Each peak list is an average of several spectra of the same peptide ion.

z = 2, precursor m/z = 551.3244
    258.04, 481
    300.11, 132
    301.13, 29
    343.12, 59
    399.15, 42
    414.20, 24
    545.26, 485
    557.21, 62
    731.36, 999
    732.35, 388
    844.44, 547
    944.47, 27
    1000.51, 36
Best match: TGVIWIGVTR
Chance of being right: 90%
Modified residues: none
Chemical formula: C51H84N14O13
Matched intensity: 93%
Interpreted peaks:
mz,ion
545.26,y5
731.36,y6
844.44,y7
1000.51,y9
258.04,b3
557.21,b5
414.20,y4-H2O
343.12,a4
732.35,y6+i

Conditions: The biological material was derived from Zea mays. Frag. method: HCD. Fragment tolerance: 0.5 m/z.